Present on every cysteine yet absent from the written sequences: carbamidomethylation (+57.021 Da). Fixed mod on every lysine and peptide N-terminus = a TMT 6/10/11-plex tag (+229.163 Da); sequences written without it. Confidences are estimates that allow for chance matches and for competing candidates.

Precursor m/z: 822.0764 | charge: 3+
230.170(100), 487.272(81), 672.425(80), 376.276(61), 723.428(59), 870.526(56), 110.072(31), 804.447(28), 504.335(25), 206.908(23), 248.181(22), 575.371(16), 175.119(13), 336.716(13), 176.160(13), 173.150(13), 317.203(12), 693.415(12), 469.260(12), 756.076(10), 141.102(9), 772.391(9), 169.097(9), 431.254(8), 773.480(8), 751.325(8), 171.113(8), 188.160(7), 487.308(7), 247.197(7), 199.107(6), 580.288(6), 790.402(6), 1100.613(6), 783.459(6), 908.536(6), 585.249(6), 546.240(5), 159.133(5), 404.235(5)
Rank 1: SST[Phospho]PSHGQTTATEPTPAQK
Certainty: 0.95
Mods: phosphorylation on T3
Elemental formula: C95[13C]8H169N26[15N]2O39P
Monoisotopic mass: 2463.2048 Da
Precursor error: +1.0 ppm
Matched intensity: 68%
Cleavages seen: 11 of 18
Observed mass: 2463.207 Da
Order taken from the database: P4-Q8, T9-A11, T12-E13
Assignments: immonium H = 110.072 | internal PA-CO = 141.102 | internal PA = 169.097 | internal PT-CO = 171.113 | internal PT = 199.107 | tag ion = 230.170 | b1 = 317.203 | y4^2+ = 336.716 | y1 = 376.276 | b2 = 404.235 | b3-H3PO4 = 487.272 | y2-NH3 = 487.308 | y2 = 504.335 | b8^2+ = 546.240 | y3 = 575.371 | b3 = 585.249 | y4 = 672.425 | b5-H2O = 751.325 | y5 = 773.480 | y6 = 870.526 | y8 = 1100.613

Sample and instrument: The sample is from Homo sapiens. Conditions of this sample: strain: MCF-7; material: cells; mixed conditions: estrogen; estrogen plus rapamycin. Data were collected on Q Exactive.